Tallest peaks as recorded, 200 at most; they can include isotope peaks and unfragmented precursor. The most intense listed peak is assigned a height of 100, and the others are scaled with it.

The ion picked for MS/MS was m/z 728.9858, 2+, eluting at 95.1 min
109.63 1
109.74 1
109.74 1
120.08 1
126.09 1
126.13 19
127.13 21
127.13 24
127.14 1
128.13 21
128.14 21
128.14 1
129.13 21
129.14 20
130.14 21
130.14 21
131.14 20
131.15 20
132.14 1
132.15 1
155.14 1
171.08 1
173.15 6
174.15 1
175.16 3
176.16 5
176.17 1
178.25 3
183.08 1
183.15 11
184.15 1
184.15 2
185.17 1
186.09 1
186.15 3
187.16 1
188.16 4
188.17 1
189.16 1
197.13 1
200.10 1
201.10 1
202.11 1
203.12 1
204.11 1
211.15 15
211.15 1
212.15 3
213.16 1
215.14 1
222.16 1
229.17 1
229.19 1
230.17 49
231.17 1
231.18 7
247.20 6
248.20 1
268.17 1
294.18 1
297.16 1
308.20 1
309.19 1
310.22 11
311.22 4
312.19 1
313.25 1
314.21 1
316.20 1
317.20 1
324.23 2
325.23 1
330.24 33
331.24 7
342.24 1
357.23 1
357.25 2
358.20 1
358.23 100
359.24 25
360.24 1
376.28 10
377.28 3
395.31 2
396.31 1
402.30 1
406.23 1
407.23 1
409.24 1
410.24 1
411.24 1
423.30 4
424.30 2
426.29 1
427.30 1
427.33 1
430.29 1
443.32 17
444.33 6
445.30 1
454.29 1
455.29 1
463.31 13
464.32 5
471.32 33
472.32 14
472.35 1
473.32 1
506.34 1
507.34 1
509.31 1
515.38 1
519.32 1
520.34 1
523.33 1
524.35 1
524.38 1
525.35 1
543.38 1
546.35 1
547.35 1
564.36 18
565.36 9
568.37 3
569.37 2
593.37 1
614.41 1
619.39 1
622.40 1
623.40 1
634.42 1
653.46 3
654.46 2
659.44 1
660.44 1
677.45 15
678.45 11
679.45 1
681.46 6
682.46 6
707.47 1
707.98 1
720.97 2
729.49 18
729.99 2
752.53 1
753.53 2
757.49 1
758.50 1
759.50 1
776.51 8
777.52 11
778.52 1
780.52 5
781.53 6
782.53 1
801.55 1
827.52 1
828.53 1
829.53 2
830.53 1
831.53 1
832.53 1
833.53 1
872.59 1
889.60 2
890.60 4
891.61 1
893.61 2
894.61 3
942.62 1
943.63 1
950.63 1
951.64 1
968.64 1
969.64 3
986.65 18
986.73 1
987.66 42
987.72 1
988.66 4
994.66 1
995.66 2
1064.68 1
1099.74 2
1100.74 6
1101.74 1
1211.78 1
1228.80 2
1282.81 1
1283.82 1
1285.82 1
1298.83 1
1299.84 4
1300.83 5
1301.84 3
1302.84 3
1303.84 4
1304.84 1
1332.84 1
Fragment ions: reporter ion 126.13, reporter ion 127.13, reporter ion 127.13, reporter ion 127.14, reporter ion 128.13, reporter ion 128.14, reporter ion 128.14, reporter ion 129.13, reporter ion 129.14, reporter ion 130.14, reporter ion 130.14, reporter ion 131.14, reporter ion 131.15, reporter ion 13C 132.14, reporter ion 13C 132.15, int. IP-CO 183.15, int. IP-CO 13C 184.15, int. IV-CO 185.17, int. LT-H2O 197.13, int. IP 211.15, int. IP 13C 212.15, int. IV 213.16, int. LT 215.14, intact tag 230.17, intact tag 13C 231.18, int. PIV 310.22, int. PIV 13C 311.22, int. VLT 314.21, int. IPI 324.23, int. IPI 13C 325.23, a1 330.24, a1 13C 331.24, b1 358.23, b1 13C 359.24, b1 13C2 360.24, y1 376.28, y1 13C 377.28, int. IPIV 423.30, int. IVLT 427.30, a2 443.32, a2 13C 444.33, y6^2+ 445.30, b2-NH3 454.29, b2-NH3 13C 455.29, y2 463.31, y2 13C 464.32, b2 471.32, b2 13C 472.32, b2 13C2 473.32, int. PIVLT 524.35, y3-H2O 546.35, y3-H2O 13C 547.35, y3 564.36, y3 13C 565.36, b3 568.37, b3 13C 569.37, a4 653.46, y4-H2O 659.44, y4-H2O 13C 660.44, y4 677.45, y4 13C 678.45, y4 13C2 679.45, b4 681.46, a5 752.53, y5-H2O 758.50, y5-H2O 13C 759.50, y5 776.51, b5 780.52, y6 889.60, b6 893.61, y7-H2O 968.64, y7 986.65, b7 994.66, y8 1099.74
Leading candidate: [+229.1629]-QIPIVLTSK[+229.1629]
Probability: 99%
Chemical formula: C62[13C]8H123N13[15N]2O17 | Calculated mass: 1455.9430 Da | Bonds covered: 8 of 8 | Protein: N-acetylmuramoyl-L-alanine amidase (Dhaf_2674, B8FW88) | Species: Desulfitobacterium hafniense | Precursor neutral mass: 1455.957 Da | Residues whose order the peaks leave open: none

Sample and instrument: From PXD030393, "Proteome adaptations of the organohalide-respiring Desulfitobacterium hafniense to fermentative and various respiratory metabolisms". Taxonomy: Desulfitobacterium hafniense DCB-2. Digestion: trypsin. The peptide ions were fragmented by HCD; the mass spectrometer was Orbitrap Fusion Lumos.